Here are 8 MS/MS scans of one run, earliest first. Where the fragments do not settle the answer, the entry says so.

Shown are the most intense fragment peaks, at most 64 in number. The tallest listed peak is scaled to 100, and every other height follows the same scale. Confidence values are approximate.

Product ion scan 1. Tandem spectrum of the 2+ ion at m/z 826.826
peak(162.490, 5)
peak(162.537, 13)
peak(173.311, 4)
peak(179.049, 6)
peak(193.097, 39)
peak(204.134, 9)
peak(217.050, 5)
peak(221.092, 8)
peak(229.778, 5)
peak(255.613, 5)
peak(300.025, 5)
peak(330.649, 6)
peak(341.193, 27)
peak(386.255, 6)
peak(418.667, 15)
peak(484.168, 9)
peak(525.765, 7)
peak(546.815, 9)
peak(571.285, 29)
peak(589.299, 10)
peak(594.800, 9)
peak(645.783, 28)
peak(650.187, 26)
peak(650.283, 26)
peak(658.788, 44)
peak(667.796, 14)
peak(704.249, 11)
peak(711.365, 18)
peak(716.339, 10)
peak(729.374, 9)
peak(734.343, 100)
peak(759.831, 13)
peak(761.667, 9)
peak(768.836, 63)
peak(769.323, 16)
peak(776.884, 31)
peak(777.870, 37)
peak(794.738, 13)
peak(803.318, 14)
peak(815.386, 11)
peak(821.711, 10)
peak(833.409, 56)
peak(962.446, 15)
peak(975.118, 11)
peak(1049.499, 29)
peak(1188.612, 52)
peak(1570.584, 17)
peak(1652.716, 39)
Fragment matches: 193.10: a2 | 204.13: y2 | 221.09: b2 | 341.19: y3 | 571.29: y5 | 667.80: y12-98^2+ | 716.34: y6-18 | 734.34: y6 | 833.41: y7 | 962.45: y8 | 1049.50: y9
Proposed peptides:
* GYTS(ph)DSEVYTEHGK (0.60)
* GYT(ph)SDSEVYTEHGK (0.35)
The peaks do not settle the modification site.

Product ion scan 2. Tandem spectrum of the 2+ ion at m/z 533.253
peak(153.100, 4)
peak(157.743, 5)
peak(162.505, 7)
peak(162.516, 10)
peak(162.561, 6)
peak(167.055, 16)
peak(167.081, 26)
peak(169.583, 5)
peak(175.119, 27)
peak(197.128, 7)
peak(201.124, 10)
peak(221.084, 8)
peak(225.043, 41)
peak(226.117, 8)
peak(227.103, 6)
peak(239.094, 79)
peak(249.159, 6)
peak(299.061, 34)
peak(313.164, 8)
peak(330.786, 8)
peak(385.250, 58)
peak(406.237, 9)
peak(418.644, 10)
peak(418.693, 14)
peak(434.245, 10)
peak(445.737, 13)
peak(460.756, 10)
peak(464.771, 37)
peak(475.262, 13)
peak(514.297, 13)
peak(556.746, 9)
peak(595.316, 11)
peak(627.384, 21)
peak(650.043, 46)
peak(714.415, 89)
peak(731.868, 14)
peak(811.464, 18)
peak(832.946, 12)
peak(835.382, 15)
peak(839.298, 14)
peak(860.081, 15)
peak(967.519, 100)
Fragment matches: 175.12: y1 | 385.25: y3 | 406.24: y7^2+ | 514.30: y4 | 627.38: y5 | 714.42: y6 | 811.46: y7
Proposed peptides:
* SS(ph)PSLEPLR (0.65)
* S(ph)SPSLEPLR (0.30)
The peaks do not settle the modification site.
Protein: LSM14A mRNA processing body assembly factor b isoform X1 (lsm14ab, A0A6P6LP09)

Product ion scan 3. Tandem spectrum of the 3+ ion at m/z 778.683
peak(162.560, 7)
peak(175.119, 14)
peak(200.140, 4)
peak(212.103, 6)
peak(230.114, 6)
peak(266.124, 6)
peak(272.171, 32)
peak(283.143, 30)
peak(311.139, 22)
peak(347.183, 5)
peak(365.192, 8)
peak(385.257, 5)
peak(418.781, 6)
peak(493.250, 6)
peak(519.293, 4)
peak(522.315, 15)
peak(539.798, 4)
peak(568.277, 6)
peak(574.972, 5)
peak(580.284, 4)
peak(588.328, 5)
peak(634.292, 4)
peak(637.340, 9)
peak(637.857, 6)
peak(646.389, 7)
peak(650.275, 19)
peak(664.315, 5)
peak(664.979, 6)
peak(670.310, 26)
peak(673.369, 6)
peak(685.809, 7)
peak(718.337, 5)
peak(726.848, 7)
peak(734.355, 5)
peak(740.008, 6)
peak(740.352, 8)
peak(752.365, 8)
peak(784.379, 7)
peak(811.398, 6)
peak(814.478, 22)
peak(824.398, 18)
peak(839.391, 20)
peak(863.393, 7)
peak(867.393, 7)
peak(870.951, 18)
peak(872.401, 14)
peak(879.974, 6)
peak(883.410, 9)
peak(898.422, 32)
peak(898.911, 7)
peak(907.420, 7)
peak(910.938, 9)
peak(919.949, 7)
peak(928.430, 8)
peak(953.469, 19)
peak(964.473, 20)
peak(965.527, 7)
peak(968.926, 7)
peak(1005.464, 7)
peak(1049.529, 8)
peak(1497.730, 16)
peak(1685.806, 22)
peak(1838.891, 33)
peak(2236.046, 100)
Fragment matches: 175.12: y1 | 200.14: a2 | 272.17: y2 | 347.18: b3-18 | 365.19: b3 | 385.26: y3 | 493.25: b4 | 522.32: y4 | 580.28: b5 | 637.34: y5 | 726.85: y13-98^2+ | 734.36: y6-18 | 752.37: y6 | 784.38: b7 | 872.40: y16-98^2+ | 883.41: y7
Proposed peptides:
* NLHQSGFTLS(ph)GTQMDDHIPR (0.45)
* NLHQSGFT(ph)LSGTQMDDHIPR (0.30)
* NLHQSGFTLSGT(ph)QMDDHIPR (0.20)
The peaks do not settle the modification site.

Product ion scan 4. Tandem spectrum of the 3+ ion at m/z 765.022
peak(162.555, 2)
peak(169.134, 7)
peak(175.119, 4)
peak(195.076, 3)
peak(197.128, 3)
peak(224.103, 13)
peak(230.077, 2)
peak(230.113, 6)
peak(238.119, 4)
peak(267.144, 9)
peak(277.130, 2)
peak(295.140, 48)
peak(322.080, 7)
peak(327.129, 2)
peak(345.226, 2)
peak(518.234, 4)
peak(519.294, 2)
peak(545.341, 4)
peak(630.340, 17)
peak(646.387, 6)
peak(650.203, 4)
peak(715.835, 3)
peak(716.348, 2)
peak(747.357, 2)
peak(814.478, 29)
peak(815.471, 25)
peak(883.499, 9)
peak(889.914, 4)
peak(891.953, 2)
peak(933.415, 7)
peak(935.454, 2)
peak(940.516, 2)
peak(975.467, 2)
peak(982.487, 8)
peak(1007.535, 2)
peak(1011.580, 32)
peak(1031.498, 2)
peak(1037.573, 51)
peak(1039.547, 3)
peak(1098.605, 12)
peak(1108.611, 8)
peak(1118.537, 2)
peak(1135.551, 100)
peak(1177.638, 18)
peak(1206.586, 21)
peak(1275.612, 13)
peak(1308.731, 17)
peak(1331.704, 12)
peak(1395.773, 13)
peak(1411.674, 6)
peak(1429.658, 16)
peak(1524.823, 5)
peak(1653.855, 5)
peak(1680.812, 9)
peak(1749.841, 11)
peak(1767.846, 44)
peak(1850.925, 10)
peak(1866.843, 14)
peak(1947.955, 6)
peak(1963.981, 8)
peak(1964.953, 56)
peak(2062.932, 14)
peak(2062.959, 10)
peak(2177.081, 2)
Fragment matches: 175.12: y1 | 230.11: b2 | 267.14: y5^2+ | 327.13: b3-17 | 345.23: y3 | 630.34: y6 | 815.47: y8 | 891.95: y17^2+ | 975.47: y18^2+ | 982.49: b19-98^2+ | 1011.58: y10 | 1098.61: y11 | 1308.73: y13 | 1395.77: y14 | 1524.82: y15 | 1653.86: y16 | 1963.98: b19-98
Proposed peptides:
* TQNS(ph)EEESPLSPVGKPMGIGR (0.98)
Calculated monoisotopic mass: 2292.0457 Da

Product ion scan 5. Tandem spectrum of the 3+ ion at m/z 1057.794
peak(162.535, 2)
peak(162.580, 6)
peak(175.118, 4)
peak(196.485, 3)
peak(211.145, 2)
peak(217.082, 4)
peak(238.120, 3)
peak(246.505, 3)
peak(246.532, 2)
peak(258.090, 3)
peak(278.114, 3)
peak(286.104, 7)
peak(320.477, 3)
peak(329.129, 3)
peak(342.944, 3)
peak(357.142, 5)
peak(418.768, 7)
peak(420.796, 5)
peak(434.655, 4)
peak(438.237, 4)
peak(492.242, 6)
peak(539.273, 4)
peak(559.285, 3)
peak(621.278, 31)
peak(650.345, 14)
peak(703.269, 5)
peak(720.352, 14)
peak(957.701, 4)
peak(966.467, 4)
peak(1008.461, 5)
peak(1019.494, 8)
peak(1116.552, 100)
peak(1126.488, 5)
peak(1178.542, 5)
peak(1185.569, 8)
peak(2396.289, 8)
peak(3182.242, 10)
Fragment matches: 175.12: y1 | 211.15: int PL | 217.08: b2 | 258.09: int PC(cam) | 286.10: b3-18 | 329.13: int APC(cam) | 357.14: b4-18 | 492.24: y4 | 621.28: y5 | 703.27: b7 | 720.35: y6 | 1019.49: y9 | 1116.55: y10 | 1185.57: y11-98
Proposed peptides:
* TDSAPC(cam)APLIETQSDSTNS(ph)PPTTVETSER (0.80)

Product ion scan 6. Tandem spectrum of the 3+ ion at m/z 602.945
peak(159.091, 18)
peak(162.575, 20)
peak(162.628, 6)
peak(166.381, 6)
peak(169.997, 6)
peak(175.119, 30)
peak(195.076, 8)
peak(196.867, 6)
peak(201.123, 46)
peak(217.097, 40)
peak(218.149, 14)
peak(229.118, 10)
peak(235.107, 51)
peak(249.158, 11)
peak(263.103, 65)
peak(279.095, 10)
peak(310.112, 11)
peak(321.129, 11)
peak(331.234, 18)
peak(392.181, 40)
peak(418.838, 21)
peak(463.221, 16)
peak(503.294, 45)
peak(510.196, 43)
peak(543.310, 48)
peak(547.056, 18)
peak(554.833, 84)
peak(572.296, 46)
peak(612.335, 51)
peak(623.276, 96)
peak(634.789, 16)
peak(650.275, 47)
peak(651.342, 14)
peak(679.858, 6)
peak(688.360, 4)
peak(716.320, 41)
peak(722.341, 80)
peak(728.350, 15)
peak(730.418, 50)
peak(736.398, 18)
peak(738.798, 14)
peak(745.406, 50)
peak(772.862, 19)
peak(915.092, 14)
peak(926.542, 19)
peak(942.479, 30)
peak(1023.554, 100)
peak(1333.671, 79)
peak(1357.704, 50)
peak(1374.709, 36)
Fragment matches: 201.12: y2-17 | 218.15: y2 | 235.11: a2 | 263.10: b2 | 331.23: y3 | 392.18: int DIY | 463.22: y8^2+ | 543.31: y5 | 612.34: y6-98 | 634.79: y11^2+ | 716.32: y12^2+ | 738.80: b12^2+ | 772.86: y13^2+ | 942.48: y9-98
Proposed peptides:
* FDIYDIDSKS(ph)PDLAK (0.90)
* FDIYDIDS(ph)KSPDLAK (0.05)
The peaks do not settle the modification site.
Calculated monoisotopic mass: 1805.8125 Da

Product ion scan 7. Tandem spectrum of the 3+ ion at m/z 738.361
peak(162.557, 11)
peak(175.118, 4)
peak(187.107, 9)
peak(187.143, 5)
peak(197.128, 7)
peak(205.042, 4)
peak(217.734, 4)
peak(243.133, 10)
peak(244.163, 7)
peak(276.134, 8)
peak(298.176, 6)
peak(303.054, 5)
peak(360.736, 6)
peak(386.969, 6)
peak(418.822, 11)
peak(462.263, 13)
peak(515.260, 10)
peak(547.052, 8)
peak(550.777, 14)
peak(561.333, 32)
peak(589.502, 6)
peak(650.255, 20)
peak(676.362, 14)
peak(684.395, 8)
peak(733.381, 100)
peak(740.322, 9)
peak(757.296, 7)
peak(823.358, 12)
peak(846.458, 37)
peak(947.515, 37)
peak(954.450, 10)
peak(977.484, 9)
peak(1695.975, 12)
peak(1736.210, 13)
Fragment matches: 175.12: y1 | 187.11: a2 | 462.26: y4 | 561.33: y5 | 676.36: y6 | 733.38: y7 | 740.32: b7-98 | 846.46: y8 | 947.52: y9 | 954.45: b9-98
Proposed peptides:
* DVS(ph)DNNLTLTLTLGDVVSTR (0.70)
* DVSDNNLT(ph)LTLTLGDVVSTR (0.15)
* DVSDNNLTLT(ph)LTLGDVVSTR (0.05)
The peaks do not settle the modification site.
Protein: Fatty acid-binding protein, heart-like (FABP-3, A0A2Z2CFS7)

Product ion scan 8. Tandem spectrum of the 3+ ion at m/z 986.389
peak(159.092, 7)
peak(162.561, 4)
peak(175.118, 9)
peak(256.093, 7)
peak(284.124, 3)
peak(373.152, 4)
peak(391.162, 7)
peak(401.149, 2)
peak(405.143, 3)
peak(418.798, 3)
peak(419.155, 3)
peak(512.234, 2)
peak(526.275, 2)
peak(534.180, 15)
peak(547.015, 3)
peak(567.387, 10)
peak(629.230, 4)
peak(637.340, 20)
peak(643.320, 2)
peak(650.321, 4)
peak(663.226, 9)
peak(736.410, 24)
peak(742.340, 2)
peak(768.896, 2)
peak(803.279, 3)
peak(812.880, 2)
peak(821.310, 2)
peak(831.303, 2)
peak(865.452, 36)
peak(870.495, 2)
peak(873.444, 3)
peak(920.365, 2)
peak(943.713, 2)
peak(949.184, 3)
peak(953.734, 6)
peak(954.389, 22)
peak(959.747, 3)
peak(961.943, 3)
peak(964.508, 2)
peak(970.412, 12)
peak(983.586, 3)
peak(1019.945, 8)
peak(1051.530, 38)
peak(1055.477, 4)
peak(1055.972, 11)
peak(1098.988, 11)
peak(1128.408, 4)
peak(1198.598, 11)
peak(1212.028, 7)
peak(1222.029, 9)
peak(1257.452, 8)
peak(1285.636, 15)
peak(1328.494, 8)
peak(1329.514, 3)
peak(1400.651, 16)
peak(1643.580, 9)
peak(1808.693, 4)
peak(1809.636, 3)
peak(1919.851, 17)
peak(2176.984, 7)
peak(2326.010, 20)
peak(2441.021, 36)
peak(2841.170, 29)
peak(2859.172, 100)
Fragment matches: 159.09: imm W | 175.12: y1 | 637.34: y5 | 643.32: y10^2+ | 736.41: y6 | 865.45: y7 | 953.73: parent-98^3+ | 1051.53: y8 | 1198.60: y9 | 1285.64: y10 | 1400.65: y11
Proposed peptides:
* SGAYDES(ph)SM(ox)SDETTDSFWEVGNYKR (0.20)
* SGAYDESS(ph)M(ox)SDETTDSFWEVGNYKR (0.15)
* S(ph)GAYDESSM(ox)SDETTDSFWEVGNYKR (0.15)
* SGAYDESSM(ox)S(ph)DETTDSFWEVGNYKR (0.15)
The peaks do not settle the modification site.

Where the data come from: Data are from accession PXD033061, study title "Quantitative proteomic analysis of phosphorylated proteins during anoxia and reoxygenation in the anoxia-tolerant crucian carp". Sample from Carassius carassius. Sample details: material: brain; extract: phosphopeptides (TiO2 enrichment). Proteins were cut into peptides with trypsin. Analysis was carried out on Q Exactive.